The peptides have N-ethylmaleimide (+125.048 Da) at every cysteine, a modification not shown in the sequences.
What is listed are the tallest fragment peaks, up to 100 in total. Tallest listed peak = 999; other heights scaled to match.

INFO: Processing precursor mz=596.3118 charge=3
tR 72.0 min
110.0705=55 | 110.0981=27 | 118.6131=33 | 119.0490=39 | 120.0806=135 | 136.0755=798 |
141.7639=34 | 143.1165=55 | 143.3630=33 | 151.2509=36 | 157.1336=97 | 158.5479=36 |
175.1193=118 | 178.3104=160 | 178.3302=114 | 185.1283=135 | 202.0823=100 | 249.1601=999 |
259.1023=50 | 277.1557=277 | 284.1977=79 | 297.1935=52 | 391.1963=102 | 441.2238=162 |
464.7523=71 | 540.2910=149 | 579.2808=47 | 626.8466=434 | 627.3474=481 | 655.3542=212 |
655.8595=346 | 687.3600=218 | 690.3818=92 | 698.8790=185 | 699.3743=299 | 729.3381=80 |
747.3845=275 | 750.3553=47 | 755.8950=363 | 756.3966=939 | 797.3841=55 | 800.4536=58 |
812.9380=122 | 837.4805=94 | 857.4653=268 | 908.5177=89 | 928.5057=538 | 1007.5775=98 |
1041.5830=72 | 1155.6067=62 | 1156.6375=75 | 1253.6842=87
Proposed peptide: YLNSGPGGIAGLFVHER (prob. 99%)
Formula: C81H123N23O23
Error: -1.5 ppm
Matched intensity: 69%
Bond coverage: 12 of 16
Fragment matches: 110.0705: imm H; 120.0806: imm F; 136.0755: imm Y; 157.1336: int IA-28; 175.1193: y1; 185.1283: int IA; 202.0823: int NS; 249.1601: a2; 259.1023: int NSG; 277.1557: b2; 391.1963: b3; 441.2238: y3; 464.7523: y8^2; 540.2910: y4; 626.8466: y12^2; 627.3474: y12^2 M+1; 655.3542: y13^2; 687.3600: y5; 698.8790: y14^2; 699.3743: y14^2 M+1; 747.3845: y15-17^2; 755.8950: y15^2; 800.4536: y6; 857.4653: y7; 928.5057: y8; 1041.5830: y9

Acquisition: Species in the dataset: Yarrowia lipolytica and Rhodotorula toruloides. Conditions of this sample: strain: IFO0880; material: cells; method: label-free data-dependent acquisition, Orbitrap Fusion Lumos. Digestion of the proteins employed trypsin. These are HCD spectra.